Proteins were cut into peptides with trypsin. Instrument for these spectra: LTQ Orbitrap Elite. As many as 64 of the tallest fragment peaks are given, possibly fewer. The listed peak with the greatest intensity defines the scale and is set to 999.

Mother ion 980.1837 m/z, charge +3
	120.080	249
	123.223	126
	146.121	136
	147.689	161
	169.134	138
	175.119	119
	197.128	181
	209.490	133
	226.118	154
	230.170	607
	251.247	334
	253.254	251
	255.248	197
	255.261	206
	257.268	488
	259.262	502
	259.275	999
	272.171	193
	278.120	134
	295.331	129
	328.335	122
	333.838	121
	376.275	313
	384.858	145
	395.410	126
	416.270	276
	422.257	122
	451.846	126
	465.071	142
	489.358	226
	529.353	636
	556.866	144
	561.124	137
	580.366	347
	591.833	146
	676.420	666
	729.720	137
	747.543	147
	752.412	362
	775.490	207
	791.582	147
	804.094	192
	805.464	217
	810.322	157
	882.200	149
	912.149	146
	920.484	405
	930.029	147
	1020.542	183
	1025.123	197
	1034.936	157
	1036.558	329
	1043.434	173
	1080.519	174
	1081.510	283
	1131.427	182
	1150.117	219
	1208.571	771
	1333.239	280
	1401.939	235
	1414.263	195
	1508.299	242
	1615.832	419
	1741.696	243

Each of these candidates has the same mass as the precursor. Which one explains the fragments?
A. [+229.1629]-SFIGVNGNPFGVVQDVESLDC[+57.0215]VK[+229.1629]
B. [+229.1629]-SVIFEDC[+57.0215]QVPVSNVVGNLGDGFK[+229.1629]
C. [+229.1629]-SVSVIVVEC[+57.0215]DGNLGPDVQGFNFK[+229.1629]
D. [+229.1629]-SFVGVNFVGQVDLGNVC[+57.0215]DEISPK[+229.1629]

Option B: [+229.1629]-SVIFEDC[+57.0215]QVPVSNVVGNLGDGFK[+229.1629]. The matched b and y ions number 1 for A, 11 for B, 2 for C and 1 for D.

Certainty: near certain, 99%
Annotated peaks:
120.080	immonium F
230.170	cleaved tag
376.275	y(1)+
416.270	b(2)+
529.353	b(3)+
580.366	y(3)+
676.420	b(4)+
752.412	y(5)+
805.464	b(5)+
920.484	b(6)+
1036.558	y(8)+
1080.519	b(7)+
1208.571	b(8)+